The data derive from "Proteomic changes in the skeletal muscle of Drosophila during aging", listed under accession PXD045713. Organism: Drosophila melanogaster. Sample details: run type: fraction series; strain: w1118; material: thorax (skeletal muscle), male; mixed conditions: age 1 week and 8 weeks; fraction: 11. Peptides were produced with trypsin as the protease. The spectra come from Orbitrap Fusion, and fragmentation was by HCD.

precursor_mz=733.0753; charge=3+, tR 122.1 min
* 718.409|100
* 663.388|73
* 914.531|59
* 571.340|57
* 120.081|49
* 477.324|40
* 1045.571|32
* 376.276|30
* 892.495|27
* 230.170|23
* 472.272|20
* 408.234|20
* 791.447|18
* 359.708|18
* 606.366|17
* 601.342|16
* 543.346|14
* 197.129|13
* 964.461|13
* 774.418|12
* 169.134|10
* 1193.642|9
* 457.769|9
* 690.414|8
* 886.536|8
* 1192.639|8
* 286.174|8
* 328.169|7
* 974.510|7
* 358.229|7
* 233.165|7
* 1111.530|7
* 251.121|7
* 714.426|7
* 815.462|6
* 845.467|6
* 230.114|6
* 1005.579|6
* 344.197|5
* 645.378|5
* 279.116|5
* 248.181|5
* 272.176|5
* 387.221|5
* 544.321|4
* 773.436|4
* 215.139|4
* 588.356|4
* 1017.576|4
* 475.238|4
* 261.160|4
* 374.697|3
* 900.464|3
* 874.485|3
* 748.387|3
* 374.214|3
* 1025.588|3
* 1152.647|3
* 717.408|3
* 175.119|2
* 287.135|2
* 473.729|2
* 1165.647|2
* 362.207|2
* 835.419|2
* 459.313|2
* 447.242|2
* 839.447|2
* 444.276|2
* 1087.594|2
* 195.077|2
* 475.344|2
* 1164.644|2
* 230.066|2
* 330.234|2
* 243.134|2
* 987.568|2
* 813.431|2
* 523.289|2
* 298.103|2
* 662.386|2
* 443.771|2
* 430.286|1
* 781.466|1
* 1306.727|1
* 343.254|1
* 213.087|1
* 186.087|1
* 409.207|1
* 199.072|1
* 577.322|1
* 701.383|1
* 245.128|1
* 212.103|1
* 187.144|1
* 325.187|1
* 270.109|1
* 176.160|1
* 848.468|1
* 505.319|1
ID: (+229.16)-QNVFPVMFLTQGETK(+229.16), probability 99%
Mods: a TMT 6/10/11-plex tag on the N-terminus and a TMT 6/10/11-plex tag on K15 | Elemental formula: C95[13C]8H163N21[15N]2O27S | Monoisotopic mass: 2196.2019 Da | Error: +1.0 ppm | Bond coverage: 14 of 14 | Residues the ladder does not order: none
Fragment matches:
718.409	b4
663.388	y4
914.531	b6
571.340	b3
120.081	immonium F
477.324	y2
1045.571	b7
376.276	y1
892.495	y6
230.170	intact tag
472.272	b2
791.447	y5
606.366	y3
543.346	a3
197.129	int. PV
774.418	y5-NH3
169.134	int. PV-CO
1193.642	b8 13C
690.414	a4
886.536	a6
1192.639	b8
328.169	int. PVM
358.229	b1
233.165	int. FL-CO
251.121	int. MF-CO
815.462	b5
230.114	int. TQ
1005.579	y7
344.197	int. VFP
645.378	y4-H2O
279.116	int. MF
387.221	y5-H2O^2+
773.436	y5-H2O
215.139	int. LT
588.356	y3-H2O
1017.576	a7
475.238	int. FPVM
261.160	int. FL
874.485	y6-H2O
1152.647	y8
287.135	int. TQG
1165.647	a8 13C
362.207	int. FLT
459.313	y2-H2O
444.276	a2
1164.644	a8
330.234	a1
987.568	y7-H2O
186.087	int. QG
701.383	b4-NH3
245.128	int. FP
212.103	int. TQ-H2O
187.144	int. LT-CO